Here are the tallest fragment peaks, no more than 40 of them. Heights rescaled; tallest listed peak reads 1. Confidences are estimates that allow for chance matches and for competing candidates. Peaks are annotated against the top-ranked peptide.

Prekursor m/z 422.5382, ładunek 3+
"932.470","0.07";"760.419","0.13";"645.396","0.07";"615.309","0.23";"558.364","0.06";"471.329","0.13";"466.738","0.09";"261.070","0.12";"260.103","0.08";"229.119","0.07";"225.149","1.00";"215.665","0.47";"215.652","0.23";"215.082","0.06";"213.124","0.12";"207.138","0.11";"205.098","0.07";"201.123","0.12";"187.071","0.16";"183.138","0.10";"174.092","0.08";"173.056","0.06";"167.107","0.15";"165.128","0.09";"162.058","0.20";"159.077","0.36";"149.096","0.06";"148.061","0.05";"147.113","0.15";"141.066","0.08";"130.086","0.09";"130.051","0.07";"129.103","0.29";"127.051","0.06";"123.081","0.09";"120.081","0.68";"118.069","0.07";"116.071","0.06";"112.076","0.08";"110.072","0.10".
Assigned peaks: 147.11: y1; 471.33: y4; 558.36: y5; 645.40: y6; 760.42: y7; 932.47: y9; 466.74: y9++; 187.07: b2; 129.10: y1-H2O; 130.09: y1-NH3; 159.08: a2; 120.08: F immonium
Assignment: DAFGDDSSPKVK, near certain, 99%
Formula: C54H84N14O21
Monoisotopic mass: 1264.5935 Da
Mass error: -0.6 ppm
Intensity explained: 36%
Bond coverage: 7 of 11
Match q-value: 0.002
Specificity: one end was not made by the enzyme
Residues whose order the peaks leave open: D1-A2, G4-D5, P9-V11

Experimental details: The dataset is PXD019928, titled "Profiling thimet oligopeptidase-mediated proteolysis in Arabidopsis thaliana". Sample organism: Arabidopsis thaliana. Sample conditions: strain: Col-0; material: leaf (rosette); genotype: wild type; time: 6 weeks; extract: TCA/acetone extract, SCX peptide enrichment. Digestion protease: trypsin. Acquisition instrument: Q Exactive HF-X.